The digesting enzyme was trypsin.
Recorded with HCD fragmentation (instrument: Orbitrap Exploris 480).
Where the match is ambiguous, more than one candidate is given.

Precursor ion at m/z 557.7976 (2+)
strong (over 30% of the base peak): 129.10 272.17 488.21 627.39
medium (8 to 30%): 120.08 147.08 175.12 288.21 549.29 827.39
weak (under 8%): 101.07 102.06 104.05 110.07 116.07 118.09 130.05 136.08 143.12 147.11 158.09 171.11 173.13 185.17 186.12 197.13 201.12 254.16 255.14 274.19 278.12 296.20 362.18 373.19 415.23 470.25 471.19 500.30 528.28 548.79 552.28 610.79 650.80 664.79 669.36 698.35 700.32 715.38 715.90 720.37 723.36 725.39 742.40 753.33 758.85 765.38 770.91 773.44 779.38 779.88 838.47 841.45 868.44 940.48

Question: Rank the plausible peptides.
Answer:
1) RTDDPLEIR, almost certain

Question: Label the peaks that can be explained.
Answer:
175.12: y1
288.21: y2
627.39: y5
742.40: y6
373.19: b3
488.21: b4
698.35: b6
827.39: b7
940.48: b8
158.09: y1-NH3
725.39: y6-NH3
471.19: b4-NH3
548.79: parent-H2O++
549.29: parent-NH3++
102.06: E immonium